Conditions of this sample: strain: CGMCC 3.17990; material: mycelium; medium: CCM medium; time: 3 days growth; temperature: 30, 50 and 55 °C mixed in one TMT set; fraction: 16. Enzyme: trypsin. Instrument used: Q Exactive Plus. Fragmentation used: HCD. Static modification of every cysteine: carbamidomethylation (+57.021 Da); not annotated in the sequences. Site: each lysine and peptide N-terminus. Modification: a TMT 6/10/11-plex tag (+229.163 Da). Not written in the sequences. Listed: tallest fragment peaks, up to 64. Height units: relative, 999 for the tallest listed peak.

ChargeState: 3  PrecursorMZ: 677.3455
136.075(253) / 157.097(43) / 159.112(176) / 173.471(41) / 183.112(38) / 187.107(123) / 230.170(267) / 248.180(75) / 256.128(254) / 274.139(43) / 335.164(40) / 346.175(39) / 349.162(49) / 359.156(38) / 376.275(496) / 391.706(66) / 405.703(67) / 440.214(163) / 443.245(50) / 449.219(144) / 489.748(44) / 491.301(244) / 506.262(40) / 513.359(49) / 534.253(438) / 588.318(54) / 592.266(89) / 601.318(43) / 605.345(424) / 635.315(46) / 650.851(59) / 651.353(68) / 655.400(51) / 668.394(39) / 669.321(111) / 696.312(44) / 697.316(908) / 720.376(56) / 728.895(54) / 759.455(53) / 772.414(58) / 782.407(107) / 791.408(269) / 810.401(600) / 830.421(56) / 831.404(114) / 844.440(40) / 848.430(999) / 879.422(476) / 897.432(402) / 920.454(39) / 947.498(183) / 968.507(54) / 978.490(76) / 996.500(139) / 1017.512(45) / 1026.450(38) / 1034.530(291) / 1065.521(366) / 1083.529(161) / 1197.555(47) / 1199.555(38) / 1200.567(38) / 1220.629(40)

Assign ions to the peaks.
376.275 [y1] | 491.301 [y2] | 605.345 [y3] | 791.408 [y5] | 848.430 [y6] | 947.498 [y7] | 1034.530 [y8] | 1220.629 [y10] | 534.253 [b3] | 697.316 [b4] | 810.401 [b5] | 897.432 [b6] | 996.500 [b7] | 1083.529 [b8] | 588.318 [y3-NH3] | 830.421 [y6-H2O] | 831.404 [y6-NH3] | 1017.512 [y8-NH3] | 879.422 [b6-H2O] | 978.490 [b7-H2O] | 1065.521 [b8-H2O] | 506.262 [a3] | 669.321 [a4] | 782.407 [a5] | 968.507 [a7] | 157.097 [internal-VG] | 159.112 [internal-SV-CO] | 187.107 [internal-SV] | 256.128 [internal-SVS-H2O] | 274.139 [internal-SVS] | 359.156 [internal-SVGD] | 136.075 [imm Y] | 230.170 [tag ion]

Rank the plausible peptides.
- SGCYISVSVGDANDK: 98%

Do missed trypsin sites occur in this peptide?
No missed cleavages.

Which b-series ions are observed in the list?
b3, b4, b5, b6, b7 and b8.

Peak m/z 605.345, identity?
The ion y3 accounts for m/z 605.345: the last 3 residues (NDK), charge 1+.